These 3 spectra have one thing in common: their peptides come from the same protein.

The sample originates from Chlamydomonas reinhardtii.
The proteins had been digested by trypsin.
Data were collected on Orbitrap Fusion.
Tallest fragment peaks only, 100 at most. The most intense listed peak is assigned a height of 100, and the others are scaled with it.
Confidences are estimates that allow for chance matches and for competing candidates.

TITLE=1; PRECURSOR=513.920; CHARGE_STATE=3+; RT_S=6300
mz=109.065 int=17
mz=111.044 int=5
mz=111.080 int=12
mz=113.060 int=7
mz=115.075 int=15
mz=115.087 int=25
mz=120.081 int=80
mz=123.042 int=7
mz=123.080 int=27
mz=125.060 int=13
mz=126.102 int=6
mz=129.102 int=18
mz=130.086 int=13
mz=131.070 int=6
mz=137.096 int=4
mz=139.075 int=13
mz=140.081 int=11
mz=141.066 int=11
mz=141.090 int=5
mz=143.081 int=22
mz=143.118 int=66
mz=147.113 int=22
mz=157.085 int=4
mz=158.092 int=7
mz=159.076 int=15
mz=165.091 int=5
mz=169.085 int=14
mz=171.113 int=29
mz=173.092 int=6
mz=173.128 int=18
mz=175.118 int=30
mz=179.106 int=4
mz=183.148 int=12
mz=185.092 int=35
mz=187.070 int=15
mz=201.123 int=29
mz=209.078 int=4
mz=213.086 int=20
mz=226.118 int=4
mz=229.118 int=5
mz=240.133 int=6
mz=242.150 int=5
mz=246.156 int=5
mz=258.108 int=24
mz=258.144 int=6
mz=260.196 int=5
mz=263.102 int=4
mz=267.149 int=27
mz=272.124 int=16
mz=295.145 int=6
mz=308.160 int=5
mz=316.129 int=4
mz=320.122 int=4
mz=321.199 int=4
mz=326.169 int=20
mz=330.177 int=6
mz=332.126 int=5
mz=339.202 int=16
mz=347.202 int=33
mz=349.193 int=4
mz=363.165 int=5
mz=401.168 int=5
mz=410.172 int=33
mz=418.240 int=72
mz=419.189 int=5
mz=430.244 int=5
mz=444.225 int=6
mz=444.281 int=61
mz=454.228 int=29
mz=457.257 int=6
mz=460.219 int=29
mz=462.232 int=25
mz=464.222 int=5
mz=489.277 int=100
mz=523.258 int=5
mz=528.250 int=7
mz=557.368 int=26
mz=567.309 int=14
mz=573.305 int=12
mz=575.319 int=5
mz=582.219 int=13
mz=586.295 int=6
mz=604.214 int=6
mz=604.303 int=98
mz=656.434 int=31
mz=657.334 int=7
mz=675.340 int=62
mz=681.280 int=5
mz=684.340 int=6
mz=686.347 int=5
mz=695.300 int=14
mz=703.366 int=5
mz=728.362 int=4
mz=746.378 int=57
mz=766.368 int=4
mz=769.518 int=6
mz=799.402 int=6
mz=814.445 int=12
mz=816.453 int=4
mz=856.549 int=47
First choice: FFDIDGVAADAATAR
Chance of being right: 99%
Peaks accounted for:
imm. F 120.08
y(1)-NH3 158.09
y(1) 175.12
internal-VAA 242.15
y(2) 246.16
internal-AAD 258.11
a(2) 267.15
internal-DGV 272.12
b(2) 295.15
y(3)-NH3 330.18
y(3) 347.20
internal-DIDG 401.17
b(3) 410.17
y(4) 418.24
y(5) 489.28
b(4) 523.26
y(6)-H2O 586.30
y(6) 604.30
y(7)-H2O 657.33
y(7) 675.34
b(6) 695.30
y(8)-H2O 728.36
y(8) 746.38

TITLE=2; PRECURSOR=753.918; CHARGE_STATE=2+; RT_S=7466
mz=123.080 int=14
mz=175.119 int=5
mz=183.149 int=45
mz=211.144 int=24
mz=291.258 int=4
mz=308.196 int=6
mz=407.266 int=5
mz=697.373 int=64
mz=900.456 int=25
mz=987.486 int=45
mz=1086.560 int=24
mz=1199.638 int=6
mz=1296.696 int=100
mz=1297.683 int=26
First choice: LPPLVSPEWLAER
Chance of being right: 99%
Peaks accounted for:
y(1) 175.12
a(2) 183.15
b(2) 211.14
b(3) 308.20
internal-PPLV 407.27
y(12)²⁺ 697.37
y(7) 900.46
y(8) 987.49
y(9) 1086.56
y(10) 1199.64
y(11) 1296.70

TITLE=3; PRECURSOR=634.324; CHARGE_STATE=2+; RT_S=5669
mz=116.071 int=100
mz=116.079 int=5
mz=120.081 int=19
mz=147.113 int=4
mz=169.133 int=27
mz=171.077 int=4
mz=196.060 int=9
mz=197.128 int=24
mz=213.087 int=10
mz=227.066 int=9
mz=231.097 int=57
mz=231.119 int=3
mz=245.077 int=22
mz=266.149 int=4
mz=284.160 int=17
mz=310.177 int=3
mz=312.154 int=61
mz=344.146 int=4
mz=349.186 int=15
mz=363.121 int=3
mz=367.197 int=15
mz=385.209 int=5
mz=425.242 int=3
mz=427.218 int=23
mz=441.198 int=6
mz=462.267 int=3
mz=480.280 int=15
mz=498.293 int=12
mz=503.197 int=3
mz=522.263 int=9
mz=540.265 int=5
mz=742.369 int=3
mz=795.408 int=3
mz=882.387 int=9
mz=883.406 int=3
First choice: EDVPVSTLPVDP
Chance of being right: 99%
Peaks accounted for:
y(1) 116.07
internal-VP-CO 169.13
internal-VP 197.13
y(2)-H2O 213.09
b(2)-H2O 227.07
y(2) 231.10
b(2) 245.08
internal-PVS-H2O 266.15
internal-PVS 284.16
y(3)-H2O 312.15
b(3) 344.15
internal-PVST 385.21
internal-LPVD 425.24
y(4) 427.22
b(4) 441.20
internal-PVSTL 498.29
b(5) 540.27

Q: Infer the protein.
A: Sulfurtransferase (CHLRE_13g607050v5, A0A2K3D1J4).

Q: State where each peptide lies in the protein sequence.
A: LPPLVSPEWLAER (43-55), FFDIDGVAADAATAR (91-105), EDVPVSTLPVDP (331-342).

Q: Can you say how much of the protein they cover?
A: 40 of its 342 residues (12%).